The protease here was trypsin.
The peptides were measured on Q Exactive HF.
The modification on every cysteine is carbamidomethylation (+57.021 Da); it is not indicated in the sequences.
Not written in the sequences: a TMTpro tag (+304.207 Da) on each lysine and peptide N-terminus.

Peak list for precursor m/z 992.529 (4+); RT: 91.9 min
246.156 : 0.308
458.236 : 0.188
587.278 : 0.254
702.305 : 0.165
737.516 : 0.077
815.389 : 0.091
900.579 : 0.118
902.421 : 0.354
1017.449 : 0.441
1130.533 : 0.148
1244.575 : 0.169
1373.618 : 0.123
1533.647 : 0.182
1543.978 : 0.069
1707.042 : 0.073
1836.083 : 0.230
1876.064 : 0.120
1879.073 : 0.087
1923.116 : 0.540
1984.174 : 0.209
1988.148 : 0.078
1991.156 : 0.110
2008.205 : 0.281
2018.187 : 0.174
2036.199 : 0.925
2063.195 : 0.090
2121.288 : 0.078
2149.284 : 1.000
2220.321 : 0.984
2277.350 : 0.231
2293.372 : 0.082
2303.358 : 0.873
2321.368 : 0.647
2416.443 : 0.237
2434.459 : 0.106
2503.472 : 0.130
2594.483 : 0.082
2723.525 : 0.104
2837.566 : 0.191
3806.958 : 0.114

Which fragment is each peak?
246.16 (y2), 458.24 (y4), 587.28 (y5), 702.31 (y6), 815.39 (y7), 902.42 (y8), 1017.45 (y9), 1130.53 (y10), 1244.58 (y11), 1373.62 (y12), 1533.65 (y13), 737.52 (b1), 900.58 (b2), 1543.98 (b5), 1707.04 (b6), 1836.08 (b7), 1923.12 (b8), 2036.20 (b9), 2149.28 (b10), 2220.32 (b11), 2321.37 (b12), 2434.46 (b13), 2594.48 (b14), 2723.53 (b15), 2837.57 (b16), 2018.19 (b9-H2O), 2303.36 (b12-H2O), 2416.44 (b13-H2O), 2008.21 (a9), 2121.29 (a10), 2293.37 (a12)

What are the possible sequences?
1. KYPNKYESIIATLCENLDSLDEPDAR	high, 99%